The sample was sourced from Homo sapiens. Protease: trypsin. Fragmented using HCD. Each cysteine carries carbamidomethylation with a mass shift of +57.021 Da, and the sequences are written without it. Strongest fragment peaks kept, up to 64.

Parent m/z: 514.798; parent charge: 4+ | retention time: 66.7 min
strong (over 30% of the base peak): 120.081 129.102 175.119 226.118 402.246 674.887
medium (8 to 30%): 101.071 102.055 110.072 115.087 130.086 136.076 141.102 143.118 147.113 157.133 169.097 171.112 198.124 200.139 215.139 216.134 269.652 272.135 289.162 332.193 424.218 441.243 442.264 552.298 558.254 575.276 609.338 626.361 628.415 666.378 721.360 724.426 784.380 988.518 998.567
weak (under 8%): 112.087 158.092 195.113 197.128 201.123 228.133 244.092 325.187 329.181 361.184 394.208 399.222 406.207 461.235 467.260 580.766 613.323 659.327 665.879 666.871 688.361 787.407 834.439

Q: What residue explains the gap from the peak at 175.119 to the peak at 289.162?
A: The step is 114.043; asparagine (N) has residue mass 114.043 and matches it.

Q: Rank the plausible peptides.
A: SKPQPAVPPRPSADLILNR
Posterior probability: 0.99
Other possibilities: none

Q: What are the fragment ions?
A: Imm-Q at 101.071; Imm-R-17 at 112.087; y1-17 at 158.092; y1 at 175.119; b2-18 at 198.124; b2 at 216.134; b5(2+) at 269.652; y2-17 at 272.135; y2 at 289.162; internal PQPA at 394.208; y3 at 402.246; b4-17 at 424.218; b4 at 441.243; b6 at 609.338; y11(2+) at 626.361; y5 at 628.415; y12-18(2+) at 665.879; y12-17(2+) at 666.378; y12(2+) at 674.887; y13(2+) at 724.426; y9 at 998.567

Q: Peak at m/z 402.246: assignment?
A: The peak at m/z 402.246 is y3: the last 3 residues (LNR), charge 1+.